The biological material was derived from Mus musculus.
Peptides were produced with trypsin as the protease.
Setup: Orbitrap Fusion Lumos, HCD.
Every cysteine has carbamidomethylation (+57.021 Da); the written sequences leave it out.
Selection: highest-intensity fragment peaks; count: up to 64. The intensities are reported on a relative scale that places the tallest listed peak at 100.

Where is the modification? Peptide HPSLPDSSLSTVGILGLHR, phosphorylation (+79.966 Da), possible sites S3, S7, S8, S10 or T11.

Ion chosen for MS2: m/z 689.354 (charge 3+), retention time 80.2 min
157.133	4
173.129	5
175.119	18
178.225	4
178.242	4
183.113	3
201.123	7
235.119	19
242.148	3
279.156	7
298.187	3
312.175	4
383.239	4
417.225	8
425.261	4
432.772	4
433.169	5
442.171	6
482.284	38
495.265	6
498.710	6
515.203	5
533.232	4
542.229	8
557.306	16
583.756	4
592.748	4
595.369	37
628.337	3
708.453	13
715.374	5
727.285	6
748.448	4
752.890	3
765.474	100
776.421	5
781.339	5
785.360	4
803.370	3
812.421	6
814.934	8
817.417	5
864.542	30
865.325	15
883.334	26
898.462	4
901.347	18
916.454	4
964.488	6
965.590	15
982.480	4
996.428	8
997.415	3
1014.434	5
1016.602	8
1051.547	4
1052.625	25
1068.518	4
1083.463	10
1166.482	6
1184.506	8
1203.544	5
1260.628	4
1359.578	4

site: S3 | peptide: HPS[Phospho]LPDSSLSTVGILGLHR. ion(s): b4 at 515.203, b6 at 727.285 and y15^2+ at 776.421 | fits: S3 | does not fit: S7. The observation of b4 at 515.203, b6 at 727.285 and y15^2+ at 776.421 is consistent with S3 and inconsistent with S8. The ions b6 at 727.285, b8 at 901.347 and y10 at 1052.625 fit S3 and not S10.

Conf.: high
Peak assignments: 175.119 [y1], 312.175 [y2], 425.261 [y3], 482.284 [y4], 595.369 [y5], 298.187 [y5^2+], 708.453 [y6], 765.474 [y7], 383.239 [y7^2+], 864.542 [y8], 432.772 [y8^2+], 965.590 [y9], 1052.625 [y10], 776.421 [y15^2+], 235.119 [b2], 515.203 [b4], 727.285 [b6], 901.347 [b8], 1014.434 [b9], 748.448 [y7-17], 417.225 [b4-98], 803.370 [b8-98], 883.334 [b8-18], 442.171 [b8-18^2+], 996.428 [b9-18], 498.710 [b9-18^2+], 1083.463 [b10-18], 542.229 [b10-18^2+], 1184.506 [b11-18], 592.748 [b11-18^2+], 1260.628 [b13-98], 173.129 [int(SL-28)], 183.113 [int(SL-18)], 201.123 [int(SL)]